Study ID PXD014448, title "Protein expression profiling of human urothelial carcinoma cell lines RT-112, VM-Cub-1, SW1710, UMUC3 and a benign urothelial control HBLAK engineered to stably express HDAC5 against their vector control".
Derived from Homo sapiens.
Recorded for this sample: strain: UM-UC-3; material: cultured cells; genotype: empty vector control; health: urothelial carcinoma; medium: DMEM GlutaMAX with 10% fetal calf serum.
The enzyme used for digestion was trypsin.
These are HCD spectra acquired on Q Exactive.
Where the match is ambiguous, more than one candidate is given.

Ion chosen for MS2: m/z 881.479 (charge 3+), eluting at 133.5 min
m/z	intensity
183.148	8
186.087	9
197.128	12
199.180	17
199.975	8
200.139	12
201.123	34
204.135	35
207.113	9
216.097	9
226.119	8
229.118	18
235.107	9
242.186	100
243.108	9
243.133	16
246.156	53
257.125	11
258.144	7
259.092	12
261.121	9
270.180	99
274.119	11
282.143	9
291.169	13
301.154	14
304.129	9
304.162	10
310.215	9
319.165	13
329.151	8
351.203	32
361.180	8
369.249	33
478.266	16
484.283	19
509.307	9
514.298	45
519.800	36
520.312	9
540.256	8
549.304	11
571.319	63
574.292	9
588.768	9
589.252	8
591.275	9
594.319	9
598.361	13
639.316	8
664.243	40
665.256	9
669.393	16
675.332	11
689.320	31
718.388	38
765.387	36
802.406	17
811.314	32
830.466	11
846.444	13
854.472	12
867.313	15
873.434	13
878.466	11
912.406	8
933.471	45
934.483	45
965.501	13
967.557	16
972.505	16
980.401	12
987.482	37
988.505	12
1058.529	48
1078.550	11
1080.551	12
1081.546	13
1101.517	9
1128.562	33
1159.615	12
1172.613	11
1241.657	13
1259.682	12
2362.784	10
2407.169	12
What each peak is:
204.135 y2 +GK
351.203 y3 +F
594.319 y6 +GSV
765.387 y8 +GN
878.466 y9 +I
965.501 y10 +S
1128.562 y11 +Y
1241.657 y12 +L
270.180 b2 +(+57.02)-VL
369.249 b3 +V
598.361 b6 +TGA
669.393 b7 +A
854.472 b9 +GQ
967.557 b10 +I
1078.550 y22-17^2
509.307 b5-18
242.186 a2
257.125 internal AGQ
258.144 internal VTG
Ranking:
* (+57.02)-VLVTGAAGQIAYSLLYSIGNGSVFGK (0.70)
Neutral mass: 2641.415 Da